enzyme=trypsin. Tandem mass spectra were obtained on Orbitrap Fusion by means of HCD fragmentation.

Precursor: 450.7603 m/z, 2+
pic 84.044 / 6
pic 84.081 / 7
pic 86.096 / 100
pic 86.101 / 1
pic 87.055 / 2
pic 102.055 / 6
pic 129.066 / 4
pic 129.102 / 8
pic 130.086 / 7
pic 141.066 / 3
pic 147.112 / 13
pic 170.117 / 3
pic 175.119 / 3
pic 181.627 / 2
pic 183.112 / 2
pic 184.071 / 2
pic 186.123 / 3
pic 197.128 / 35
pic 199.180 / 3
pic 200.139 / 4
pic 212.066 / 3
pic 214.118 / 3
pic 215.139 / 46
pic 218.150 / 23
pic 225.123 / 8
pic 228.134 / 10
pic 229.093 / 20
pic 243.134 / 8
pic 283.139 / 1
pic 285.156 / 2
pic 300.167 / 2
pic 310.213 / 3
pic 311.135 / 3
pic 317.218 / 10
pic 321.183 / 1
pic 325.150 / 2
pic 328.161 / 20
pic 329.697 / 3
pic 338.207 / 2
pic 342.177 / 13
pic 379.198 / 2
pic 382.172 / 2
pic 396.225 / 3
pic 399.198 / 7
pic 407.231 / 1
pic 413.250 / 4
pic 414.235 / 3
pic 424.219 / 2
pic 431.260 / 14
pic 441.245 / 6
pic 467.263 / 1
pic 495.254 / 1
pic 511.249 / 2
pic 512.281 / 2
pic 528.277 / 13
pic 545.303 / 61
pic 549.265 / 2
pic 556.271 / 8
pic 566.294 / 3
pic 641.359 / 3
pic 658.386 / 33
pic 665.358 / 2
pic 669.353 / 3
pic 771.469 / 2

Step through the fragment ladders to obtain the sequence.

The 2+ precursor at m/z 450.7603 corresponds to a neutral mass of 899.506 Da.

y ladder as read from the C-terminus, with water plus a proton (19.018) as the base:
y1 147.112: +128.094 = K
y2 218.150: +71.038 = A
y3 317.218: +99.068 = V
y4 431.260: +114.042 = N
y5 545.303: +114.043 = N
y6 658.386: +113.083 = L/I
y7 771.469: +113.083 = L/I
MH+ minus the last y ion: 129.04 = E

ELINNVAK matches; calculated mass 899.508 Da. The mass differences alone cannot distinguish L from I.

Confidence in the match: 99%
Fragment matches:
- y1, 147.112
- y2, 218.150
- y3, 317.218
- y4, 431.260
- y5, 545.303
- y6, 658.386
- y6++, 329.697
- y7, 771.469
- b2, 243.134
- y1-H2O, 129.102
- y1-NH3, 130.086
- y2-H2O, 200.139
- y4-H2O, 413.250
- y4-NH3, 414.235
- y5-NH3, 528.277
- y6-NH3, 641.359
- y6-NH3++, 321.183
- b2-H2O, 225.123
- b3-H2O, 338.207
- b5-H2O, 566.294
- b6-H2O, 665.358
- a1, 102.055
- a2, 215.139
- int. NV-CO, 186.123
- int. NV, 214.118
- int. IN, 228.134
- int. NN, 229.093
- int. NVA, 285.156
- int. NNV, 328.161
- int. INN, 342.177
- int. NNVA, 399.198
- int. INNV, 441.245
- Imm-E-H2O, 84.044
- Imm-K-NH3, 84.081
- Imm-L/I, 86.096
- Imm-N, 87.055